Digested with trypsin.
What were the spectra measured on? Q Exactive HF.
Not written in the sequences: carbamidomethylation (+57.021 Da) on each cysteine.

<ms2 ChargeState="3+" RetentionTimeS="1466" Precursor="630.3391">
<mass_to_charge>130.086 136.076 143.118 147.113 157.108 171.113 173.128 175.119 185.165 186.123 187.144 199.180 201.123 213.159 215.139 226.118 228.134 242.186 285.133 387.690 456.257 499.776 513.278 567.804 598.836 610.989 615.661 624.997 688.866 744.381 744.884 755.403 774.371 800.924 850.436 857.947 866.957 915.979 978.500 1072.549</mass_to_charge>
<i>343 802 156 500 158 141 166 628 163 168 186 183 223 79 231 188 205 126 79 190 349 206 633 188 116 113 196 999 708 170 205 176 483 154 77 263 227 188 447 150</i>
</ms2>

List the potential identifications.
* RQLDIERPTYTNLNR (99%)

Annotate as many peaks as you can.
136.076	imm. Y
157.108	y_1-H2O
175.119	y_1
228.134	int. NL
456.257	b_7++
513.278	b_4
567.804	y_9++
688.866	y_11++
744.381	b_12++
744.884	b_12++ 13C
755.403	b_6
800.924	b_13++
857.947	b_14++
866.957	y_14++
978.500	y_8

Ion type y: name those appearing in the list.
y1, y8, y9, y11 and y14.